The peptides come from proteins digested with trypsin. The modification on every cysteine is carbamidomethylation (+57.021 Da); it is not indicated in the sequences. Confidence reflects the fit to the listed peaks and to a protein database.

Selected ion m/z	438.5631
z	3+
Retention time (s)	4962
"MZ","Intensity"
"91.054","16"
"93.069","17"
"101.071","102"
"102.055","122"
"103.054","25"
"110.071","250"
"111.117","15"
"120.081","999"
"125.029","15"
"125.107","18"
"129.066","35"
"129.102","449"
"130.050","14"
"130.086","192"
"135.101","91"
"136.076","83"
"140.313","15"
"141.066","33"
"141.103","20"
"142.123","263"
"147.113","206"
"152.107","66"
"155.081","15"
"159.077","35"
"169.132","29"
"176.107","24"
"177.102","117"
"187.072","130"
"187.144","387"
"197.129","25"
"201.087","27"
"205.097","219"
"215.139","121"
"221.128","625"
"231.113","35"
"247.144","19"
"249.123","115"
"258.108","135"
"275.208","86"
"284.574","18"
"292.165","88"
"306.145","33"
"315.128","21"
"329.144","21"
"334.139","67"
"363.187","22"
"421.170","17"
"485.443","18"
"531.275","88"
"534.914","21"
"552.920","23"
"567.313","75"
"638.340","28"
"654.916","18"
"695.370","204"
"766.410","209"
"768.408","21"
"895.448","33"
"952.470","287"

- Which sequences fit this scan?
  ITFGEAGAEYKK
Probability correct: 0.99

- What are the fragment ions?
  120.081	imm. F
221.128	internal-TF-CO
129.102	y1-H2O
187.144	a2
952.470	y9
205.097	internal-FG
766.410	y7
147.113	y1
695.370	y6
130.086	y1-NH3
258.108	internal-GEA
187.072	internal-GE
102.055	imm. E
215.139	b2
177.102	internal-FG-CO
249.123	internal-TF
101.071	internal-AG-CO
292.165	internal-YK
275.208	y2
136.076	imm. Y
567.313	y4
334.139	internal-FGE
231.113	internal-TF-H2O
129.066	internal-AG
159.077	internal-GE-CO
306.145	internal-TFG
895.448	y8
201.087	internal-EA
197.129	b2-H2O
329.144	internal-EAGA
315.128	internal-GEAG
421.170	internal-GAEY

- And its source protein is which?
  Ubiquinol-cytochrome c reductase iron-sulfur subunit (BIZ48_02200, A0A0L0PLF0, Helicobacter pylori), residues 151 to 162; the same sequence is also encoded elsewhere (other genes: 11).

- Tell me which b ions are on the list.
  b2.

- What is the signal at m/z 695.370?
  The peak at m/z 695.370 belongs to y6, i.e. the last 6 residues (GAEYKK), charge 1+.